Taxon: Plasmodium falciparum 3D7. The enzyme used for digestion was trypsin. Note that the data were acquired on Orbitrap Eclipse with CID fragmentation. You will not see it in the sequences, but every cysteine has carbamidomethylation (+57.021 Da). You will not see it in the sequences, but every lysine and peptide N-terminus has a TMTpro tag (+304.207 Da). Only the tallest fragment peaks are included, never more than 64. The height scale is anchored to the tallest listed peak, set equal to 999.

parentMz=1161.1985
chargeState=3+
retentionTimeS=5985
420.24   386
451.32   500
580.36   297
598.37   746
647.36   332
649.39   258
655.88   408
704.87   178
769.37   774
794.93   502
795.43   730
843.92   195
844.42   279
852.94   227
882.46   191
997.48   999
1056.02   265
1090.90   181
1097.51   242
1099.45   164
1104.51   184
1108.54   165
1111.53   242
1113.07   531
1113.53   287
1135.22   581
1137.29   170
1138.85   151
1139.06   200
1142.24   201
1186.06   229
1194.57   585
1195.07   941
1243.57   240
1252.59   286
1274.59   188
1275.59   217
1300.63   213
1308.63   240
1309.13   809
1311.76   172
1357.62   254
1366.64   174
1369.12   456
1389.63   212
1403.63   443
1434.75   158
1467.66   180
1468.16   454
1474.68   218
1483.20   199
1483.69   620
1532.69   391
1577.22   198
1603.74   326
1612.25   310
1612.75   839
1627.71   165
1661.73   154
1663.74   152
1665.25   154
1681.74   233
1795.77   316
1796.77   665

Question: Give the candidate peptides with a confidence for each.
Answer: DSFDLDNYNYEDYDDNKS(ph)EK 0.99

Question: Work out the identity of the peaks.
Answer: 420.24 b1+, 451.32 y1+, 580.36 y2+, 598.37 y5-H3PO4++, 647.36 y5++, 649.39 y3-H3PO4+, 655.88 y6-H3PO4++, 704.87 y6++, 769.37 b4+, 794.93 y8-H3PO4++, 795.43 y8-H3PO4++ isotope, 843.92 y8++, 844.42 y8++ isotope, 882.46 b5+, 997.48 b6+, 1104.51 y12++, 1111.53 b7+, 1274.59 b8+, 1275.59 b8+ isotope, 1663.74 b11-NH3+, 1795.77 b12+, 1796.77 b12+ isotope

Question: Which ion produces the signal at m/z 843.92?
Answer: Ion: y8++. m/z: 843.92. Corresponds to the last 8 residues (YDDNKSEK), charge 2+.